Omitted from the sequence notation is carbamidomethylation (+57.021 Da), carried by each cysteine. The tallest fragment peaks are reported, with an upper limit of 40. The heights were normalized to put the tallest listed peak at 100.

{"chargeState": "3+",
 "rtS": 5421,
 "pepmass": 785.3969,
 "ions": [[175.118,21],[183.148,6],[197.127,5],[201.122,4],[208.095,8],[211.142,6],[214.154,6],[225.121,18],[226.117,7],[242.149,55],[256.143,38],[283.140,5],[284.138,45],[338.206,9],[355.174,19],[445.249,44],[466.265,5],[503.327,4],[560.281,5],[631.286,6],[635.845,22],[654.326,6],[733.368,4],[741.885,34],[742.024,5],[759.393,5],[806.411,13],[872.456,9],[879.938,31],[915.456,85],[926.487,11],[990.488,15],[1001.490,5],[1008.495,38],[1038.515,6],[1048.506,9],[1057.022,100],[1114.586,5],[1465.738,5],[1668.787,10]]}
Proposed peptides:
#1 LQPWAFEPDRLEAQLDQAAR, probability 0.99
PTMs: none
Monoisotopic mass: 2353.1815 Da
Intensity explained: 79%
Cleavages seen: 12 of 19
Protein: DUF547 domain-containing protein (NITMOv2_1014, A0A0K2G905)
Position in protein: 179-198
Measured neutral mass: 2353.169 Da
Stretches of unproven order: L1-Q2, E7-D9, A13-L15, Q17-A19
Assigned peaks: 175.118 y_1; 214.154 a_2; 225.121 b_2-NH3; 226.117 internal-QP; 242.149 b_2; 256.143 internal-PW-CO; 284.138 internal-PW; 355.174 internal-PWA; 445.249 y_4; 560.281 y_5; 631.286 internal-PWAFE; 635.845 y_11++; 806.411 y_14++; 872.456 y_8; 879.938 y_15++; 915.456 y_16++; 1001.490 y_9; 1008.495 y_17++; 1048.506 y_18-NH3++; 1057.022 y_18++; 1114.586 y_10

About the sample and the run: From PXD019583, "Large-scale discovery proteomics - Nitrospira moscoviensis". Taxon: Nitrospira moscoviensis. Sample details: run type: fraction series; strain: M-1; genome: NZ_CP011801.1; material: cells; medium: NOB mineral salts medium with nitrite; setting: membrane bioreactor, steady state; extract: soluble protein fraction, high pH reversed-phase fractionated; fraction: high pH fraction 6. Peptides were generated by digestion with trypsin. Instrument = Q Exactive.